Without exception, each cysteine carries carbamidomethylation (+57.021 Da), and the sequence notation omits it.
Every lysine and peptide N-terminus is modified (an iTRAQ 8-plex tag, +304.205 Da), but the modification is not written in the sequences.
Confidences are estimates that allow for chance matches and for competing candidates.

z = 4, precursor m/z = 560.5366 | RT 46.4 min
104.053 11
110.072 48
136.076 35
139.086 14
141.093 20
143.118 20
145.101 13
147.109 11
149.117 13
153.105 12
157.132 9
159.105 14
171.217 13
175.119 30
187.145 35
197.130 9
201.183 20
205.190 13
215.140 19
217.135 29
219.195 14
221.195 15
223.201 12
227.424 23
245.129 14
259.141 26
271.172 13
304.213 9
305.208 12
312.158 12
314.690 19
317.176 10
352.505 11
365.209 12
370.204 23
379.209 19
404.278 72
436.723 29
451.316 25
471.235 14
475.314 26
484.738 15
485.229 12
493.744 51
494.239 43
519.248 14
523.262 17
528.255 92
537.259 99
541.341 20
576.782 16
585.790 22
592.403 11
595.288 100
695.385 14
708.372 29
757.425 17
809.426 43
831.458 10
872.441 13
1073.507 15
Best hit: VHSEN[Deamidated]NSPFLTITSMTR
Confidence: good
Mods: deamidation on N5; Molecular formula: C89[13C]7H155N26[15N]O32S; Share of listed intensity explained: 68%; Bond coverage: 13 of 16; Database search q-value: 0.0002; Neutral mass: 2238.117 Da; Order not fixed by the main ion series: F9-L10, S14-T16
Peak labels:
y5	595.288
b7^2	537.259
b7-H2O^2	528.255
b1	404.278
b6^2	493.744
imm. H	110.072
y4	494.239
y7	809.426
internal LT-CO	187.145
y1	175.119
y6	708.372
internal PF-CO	217.135
b5^2	436.723
y2-NH3	259.141
b4-H2O^2	370.204
b8^2	585.790
b2	541.341
b3^2	314.690
b4^2	379.209
internal LT	215.140
b4	757.425
b8-H2O^2	576.782
b7	1073.507
b6-H2O^2	484.738
internal PF	245.129
b5	872.441
b2^2	271.172
b6-NH3^2	485.229
imm. M	104.053
internal LT-H2O	197.130

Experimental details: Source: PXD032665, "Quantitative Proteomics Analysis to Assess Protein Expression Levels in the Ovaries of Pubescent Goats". Species of origin: Capra hircus. Sample conditions: strain: Anhui white goat; material: ovary; itraq mix: prepubertal and pubertal ovaries. Digestion: trypsin. Spectra were acquired on Q Exactive HF.